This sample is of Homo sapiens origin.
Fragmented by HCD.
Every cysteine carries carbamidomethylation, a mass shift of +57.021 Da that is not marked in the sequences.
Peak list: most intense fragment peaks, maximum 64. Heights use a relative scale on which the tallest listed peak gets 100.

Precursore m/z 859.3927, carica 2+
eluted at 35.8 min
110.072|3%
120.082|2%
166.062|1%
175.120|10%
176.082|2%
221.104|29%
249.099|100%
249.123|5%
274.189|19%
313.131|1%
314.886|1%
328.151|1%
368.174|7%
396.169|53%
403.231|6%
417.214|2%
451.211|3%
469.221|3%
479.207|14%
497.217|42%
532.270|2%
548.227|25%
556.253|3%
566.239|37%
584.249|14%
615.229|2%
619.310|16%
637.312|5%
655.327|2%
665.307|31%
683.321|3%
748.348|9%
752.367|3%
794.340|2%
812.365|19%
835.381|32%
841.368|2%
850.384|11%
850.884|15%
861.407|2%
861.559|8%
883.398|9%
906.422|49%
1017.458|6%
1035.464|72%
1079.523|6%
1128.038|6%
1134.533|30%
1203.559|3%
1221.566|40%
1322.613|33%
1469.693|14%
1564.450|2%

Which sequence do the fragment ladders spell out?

The precursor m/z of 859.3927 at charge 2+ translates to a neutral mass of 1716.771 Da.

y ions, from the C-terminus, starting at water plus a proton (19.018):
y1 175.120: +156.102 = R
y2 274.189: +99.069 = V
y3 403.231: +129.042 = E
y4 532.270: +129.039 = E
y5 619.310: +87.040 = S
y6 748.348: +129.038 = E
y7 835.381: +87.033 = S
y8 906.422: +71.041 = A
y9 1035.464: +129.042 = E
y10 1134.533: +99.069 = V
y11 1221.566: +87.033 = S
y12 1322.613: +101.047 = T
y13 1469.693: +147.080 = F
Gap from the last y ion to MH+: 248.09 = a gap (could be M(+15.99) + T, in either order)

b series | from N-terminus | start H+ (1.007):
b2 249.099: +248.092 = a gap (could be M(+15.99) + T, in either order)
b3 396.169: +147.070 = F
b4 497.217: +101.048 = T
b5 584.249: +87.032 = S
b6 683.321: +99.072 = V
b7 812.365: +129.044 = E
b8 883.398: +71.033 = A

Result: <248.092>FTSVEASESEEVR, incomplete where a mass is shown.

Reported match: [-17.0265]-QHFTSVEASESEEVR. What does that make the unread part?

248.092 Da is [-17.0265]-QH, whose residues add up to 248.091.
Whole peptide: calculated 1716.759 Da, measured 1716.771.

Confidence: 99%
Annotation: 110.072 is immonium H, 120.082 is immonium F, 175.120 is y(1), 221.104 is a(2), 249.099 is b(2), 249.123 is FT internal, 274.189 is y(2), 368.174 is a(3), 396.169 is b(3), 403.231 is y(3), 469.221 is a(4), 479.207 is b(4)-H2O, 497.217 is b(4), 532.270 is y(4), 556.253 is a(5), 566.239 is b(5)-H2O, 584.249 is b(5), 619.310 is y(5), 655.327 is a(6), 665.307 is b(6)-H2O, 683.321 is b(6), 748.348 is y(6), 812.365 is b(7), 835.381 is y(7), 850.384 is precursor-H2O^2, 850.884 is precursor-NH3^2, 883.398 is b(8), 906.422 is y(8), 1017.458 is y(9)-H2O, 1035.464 is y(9), 1134.533 is y(10), 1203.559 is y(11)-H2O, 1221.566 is y(11), 1322.613 is y(12), 1469.693 is y(13)